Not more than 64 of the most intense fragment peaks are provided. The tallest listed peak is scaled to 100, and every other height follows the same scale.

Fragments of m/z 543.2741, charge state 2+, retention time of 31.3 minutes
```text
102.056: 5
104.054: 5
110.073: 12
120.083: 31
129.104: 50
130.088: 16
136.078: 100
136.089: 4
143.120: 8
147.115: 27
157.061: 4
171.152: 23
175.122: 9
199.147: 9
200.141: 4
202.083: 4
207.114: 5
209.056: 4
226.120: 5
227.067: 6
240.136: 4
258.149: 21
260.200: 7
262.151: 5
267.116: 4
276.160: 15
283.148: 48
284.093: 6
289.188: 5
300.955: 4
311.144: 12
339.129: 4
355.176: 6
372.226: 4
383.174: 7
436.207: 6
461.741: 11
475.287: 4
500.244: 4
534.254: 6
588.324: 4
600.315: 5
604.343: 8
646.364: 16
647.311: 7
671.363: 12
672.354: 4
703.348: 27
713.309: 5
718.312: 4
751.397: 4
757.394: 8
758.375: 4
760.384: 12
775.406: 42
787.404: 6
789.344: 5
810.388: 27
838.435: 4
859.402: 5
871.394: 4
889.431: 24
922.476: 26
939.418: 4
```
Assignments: y1 +K at 147.12; y2 +E at 276.16; y5 +VRD at 646.36; y6 +E at 775.41; y7 +F at 922.48; y7++ at 461.74; b2 +YF at 311.14; b6 at 810.39; y1-H2O at 129.10; y1-NH3 at 130.09; y2-H2O at 258.15; y6-H2O at 757.39; y6-NH3 at 758.38; a2 at 283.15; Imm-E at 102.06; Imm-F at 120.08; Imm-Y at 136.08
Interpretation: YFEVRDEK
Posterior probability: 0.99
Lower-ranked matches: none
Chemical formula: C49H72N12O16
Calculated monoisotopic mass: 1084.5189 Da
Mass error: +13.6 ppm
Matched intensity: 59%
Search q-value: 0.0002
Measured neutral mass: 1084.534 Da
Residues the ladder does not order: V4-D6

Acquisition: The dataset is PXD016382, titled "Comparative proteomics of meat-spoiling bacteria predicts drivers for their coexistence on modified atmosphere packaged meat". Conditions of this sample: material: bacterial cells; medium: meat simulation medium; time: exponential growth phase. The peptides result from digestion with trypsin. These are HCD spectra acquired on Q Exactive HF-X.